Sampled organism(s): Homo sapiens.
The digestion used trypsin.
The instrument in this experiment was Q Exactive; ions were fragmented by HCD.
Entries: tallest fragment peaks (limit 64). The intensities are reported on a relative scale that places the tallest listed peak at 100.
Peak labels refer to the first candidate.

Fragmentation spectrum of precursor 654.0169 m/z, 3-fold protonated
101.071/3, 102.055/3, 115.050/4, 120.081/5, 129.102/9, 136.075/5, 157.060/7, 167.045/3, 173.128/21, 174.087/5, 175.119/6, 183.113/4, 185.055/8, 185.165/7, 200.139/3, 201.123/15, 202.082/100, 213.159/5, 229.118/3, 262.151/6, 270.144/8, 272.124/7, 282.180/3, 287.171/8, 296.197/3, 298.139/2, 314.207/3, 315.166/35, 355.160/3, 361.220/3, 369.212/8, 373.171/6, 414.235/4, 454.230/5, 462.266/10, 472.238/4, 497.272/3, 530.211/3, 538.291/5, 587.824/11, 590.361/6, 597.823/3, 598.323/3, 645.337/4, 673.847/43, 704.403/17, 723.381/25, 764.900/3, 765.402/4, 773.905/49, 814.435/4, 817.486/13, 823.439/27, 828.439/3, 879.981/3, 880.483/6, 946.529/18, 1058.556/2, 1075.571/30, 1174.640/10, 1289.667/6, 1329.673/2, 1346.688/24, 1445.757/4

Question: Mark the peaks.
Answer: 102.055 -> imm(E); 173.128 -> internal VT-CO; 174.087 -> a2; 175.119 -> y1; 183.113 -> internal VT-H2O; 185.055 -> b2-NH3; 185.165 -> internal IV-CO; 201.123 -> internal VT; 202.082 -> b2; 213.159 -> internal IV; 229.118 -> internal VE; 262.151 -> y2; 272.124 -> internal VGD; 287.171 -> a3; 296.197 -> internal IVT-H2O; 298.139 -> b3-NH3; 314.207 -> internal IVT; 315.166 -> b3; 361.220 -> y3; 373.171 -> internal TVGD; 414.235 -> b4; 462.266 -> y4; 497.272 -> b5-H2O; 538.291 -> y9++; 587.824 -> y10++; 590.361 -> y5; 645.337 -> y11++; 673.847 -> y12++; 704.403 -> y6; 723.381 -> y13++; 764.900 -> y14-H2O++; 765.402 -> y14-H2O++ isotope; 773.905 -> y14++; 814.435 -> y15-H2O++; 817.486 -> y7; 823.439 -> y15++; 879.981 -> y16++; 880.483 -> y16++ isotope; 946.529 -> y8; 1075.571 -> y9; 1174.640 -> y10; 1289.667 -> y11; 1329.673 -> y12-NH3; 1346.688 -> y12; 1445.757 -> y13

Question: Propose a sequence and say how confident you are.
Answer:
1. SNIVTVGDVEEINKTVSR | almost certain, 99%

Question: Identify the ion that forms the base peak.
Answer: Assignment for m/z 202.082: b2, i.e. the first 2 residues (SN), charge 1+.

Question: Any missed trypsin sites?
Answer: The missed-cleavage count is 1, with no cut after K14.